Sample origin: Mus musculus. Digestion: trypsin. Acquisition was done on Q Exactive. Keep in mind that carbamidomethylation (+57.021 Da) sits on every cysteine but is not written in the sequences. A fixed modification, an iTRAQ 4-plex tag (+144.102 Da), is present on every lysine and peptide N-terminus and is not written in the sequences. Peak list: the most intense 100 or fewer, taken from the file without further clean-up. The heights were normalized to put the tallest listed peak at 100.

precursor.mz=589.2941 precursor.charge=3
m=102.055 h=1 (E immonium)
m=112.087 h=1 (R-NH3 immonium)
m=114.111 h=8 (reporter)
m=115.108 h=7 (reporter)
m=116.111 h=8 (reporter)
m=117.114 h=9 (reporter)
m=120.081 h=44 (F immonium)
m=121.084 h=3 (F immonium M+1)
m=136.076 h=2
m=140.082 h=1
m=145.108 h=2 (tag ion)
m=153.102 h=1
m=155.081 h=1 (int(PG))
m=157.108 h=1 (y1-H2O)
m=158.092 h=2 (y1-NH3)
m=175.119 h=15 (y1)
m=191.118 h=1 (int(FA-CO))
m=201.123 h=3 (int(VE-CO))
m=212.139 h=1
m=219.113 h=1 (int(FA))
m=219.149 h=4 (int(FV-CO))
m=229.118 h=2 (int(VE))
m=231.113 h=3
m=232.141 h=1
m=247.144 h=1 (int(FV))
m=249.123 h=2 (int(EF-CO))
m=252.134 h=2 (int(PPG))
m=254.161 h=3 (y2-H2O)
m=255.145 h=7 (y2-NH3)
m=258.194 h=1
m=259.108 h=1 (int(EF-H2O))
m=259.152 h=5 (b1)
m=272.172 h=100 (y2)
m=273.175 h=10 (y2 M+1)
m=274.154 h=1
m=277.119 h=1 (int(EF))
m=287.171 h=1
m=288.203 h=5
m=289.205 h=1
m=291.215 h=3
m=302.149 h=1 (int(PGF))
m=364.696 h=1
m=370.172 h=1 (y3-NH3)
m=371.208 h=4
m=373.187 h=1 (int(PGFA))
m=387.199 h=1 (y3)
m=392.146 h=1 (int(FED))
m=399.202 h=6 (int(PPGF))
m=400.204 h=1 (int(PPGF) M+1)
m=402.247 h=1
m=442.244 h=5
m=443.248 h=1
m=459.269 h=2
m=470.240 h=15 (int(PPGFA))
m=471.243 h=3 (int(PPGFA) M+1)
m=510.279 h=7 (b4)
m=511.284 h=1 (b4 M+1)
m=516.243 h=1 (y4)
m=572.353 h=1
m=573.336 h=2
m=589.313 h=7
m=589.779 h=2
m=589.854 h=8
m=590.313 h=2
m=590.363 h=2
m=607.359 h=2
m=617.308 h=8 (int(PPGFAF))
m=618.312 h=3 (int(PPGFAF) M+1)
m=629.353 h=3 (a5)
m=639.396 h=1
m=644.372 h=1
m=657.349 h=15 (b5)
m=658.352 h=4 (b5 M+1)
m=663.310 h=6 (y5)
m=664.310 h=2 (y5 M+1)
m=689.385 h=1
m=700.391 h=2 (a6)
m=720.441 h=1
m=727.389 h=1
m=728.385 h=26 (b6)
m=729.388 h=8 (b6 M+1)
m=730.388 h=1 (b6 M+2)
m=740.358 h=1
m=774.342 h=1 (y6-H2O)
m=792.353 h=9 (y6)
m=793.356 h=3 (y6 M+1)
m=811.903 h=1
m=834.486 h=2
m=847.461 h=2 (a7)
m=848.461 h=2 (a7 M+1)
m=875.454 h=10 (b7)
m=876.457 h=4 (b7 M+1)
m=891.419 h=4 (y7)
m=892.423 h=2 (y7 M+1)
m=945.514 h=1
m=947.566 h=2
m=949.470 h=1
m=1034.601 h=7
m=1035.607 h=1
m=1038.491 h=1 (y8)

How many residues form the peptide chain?
Its length is 14 residues.

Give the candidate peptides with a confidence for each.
{"NPPGFAFVEFEDPR": 0.99}

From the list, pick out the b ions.
b1, b4, b5, b6 and b7.

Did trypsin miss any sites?
Zero.

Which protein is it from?
Serine/arginine-rich splicing factor 3 (Srsf3, P84104), residues 44 to 57 (not unique: other genes encoding it, 1).